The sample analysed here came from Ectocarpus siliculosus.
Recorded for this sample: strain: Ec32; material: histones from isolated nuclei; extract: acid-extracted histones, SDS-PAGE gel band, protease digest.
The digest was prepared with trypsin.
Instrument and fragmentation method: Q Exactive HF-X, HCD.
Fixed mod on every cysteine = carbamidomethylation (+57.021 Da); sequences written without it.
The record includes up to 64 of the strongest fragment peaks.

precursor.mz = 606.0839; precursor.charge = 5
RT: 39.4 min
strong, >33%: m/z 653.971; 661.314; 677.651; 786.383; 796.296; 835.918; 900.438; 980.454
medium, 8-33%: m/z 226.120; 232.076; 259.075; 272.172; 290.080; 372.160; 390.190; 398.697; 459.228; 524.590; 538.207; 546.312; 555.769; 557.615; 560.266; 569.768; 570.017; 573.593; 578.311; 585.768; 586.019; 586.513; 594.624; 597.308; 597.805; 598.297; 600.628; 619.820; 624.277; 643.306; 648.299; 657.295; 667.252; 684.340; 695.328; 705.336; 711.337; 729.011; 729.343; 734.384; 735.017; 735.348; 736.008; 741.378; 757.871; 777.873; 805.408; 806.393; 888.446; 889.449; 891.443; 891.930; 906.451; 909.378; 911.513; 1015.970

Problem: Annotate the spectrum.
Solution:
546.31  y4
555.77  y9++
619.82  y10++
684.34  y11++
757.87  y12++
786.38  y13++
524.59  y13+++
835.92  y14++
557.62  y14+++
900.44  y15++
600.63  y15+++
980.45  y16++
653.97  y16+++
1015.97  y17++
677.65  y17+++
711.34  y18+++
735.02  y19+++
560.27  b5
661.31  b6
777.87  y13-NH3++
891.93  y15-NH3++
643.31  b6-H2O
232.08  int. AC
290.08  int. CE
735.35  y19+++ iso1

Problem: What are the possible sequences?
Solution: TTKDNTYATACEVGFEKYNTADRTNR
Reliability: 99%
Probably mixed in: LAKEYEATLEECCAK (3+, m/z 605.61): y5 667.25, y6 796.30, b7 805.41, y7 909.38